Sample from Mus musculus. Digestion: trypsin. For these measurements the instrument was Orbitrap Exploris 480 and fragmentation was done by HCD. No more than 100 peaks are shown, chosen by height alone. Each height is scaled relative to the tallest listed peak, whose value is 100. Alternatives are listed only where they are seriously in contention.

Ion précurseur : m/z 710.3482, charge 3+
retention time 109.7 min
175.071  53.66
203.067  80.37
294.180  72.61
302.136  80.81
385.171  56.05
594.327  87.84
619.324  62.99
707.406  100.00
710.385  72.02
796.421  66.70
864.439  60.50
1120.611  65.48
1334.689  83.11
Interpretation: SDVTMNFDVENAVLGKDFK (fairly high)
Modified residues: none; Formula: C93H145N23O32S; Theoretical neutral mass: 2128.0147 Da; Backbone bonds with an ion: 7 of 18; Measured neutral mass: 2128.023 Da; Residues whose order the peaks leave open: S1-D2, T4-F7, D8-V9, E10-V13, G15-D17, F18-K19
Fragment assignments:
707.406	y6
594.327	y5
1334.689	y12
302.136	b3
203.067	b2
294.180	y2
1120.611	y10
385.171	b4-H2O
175.071	a2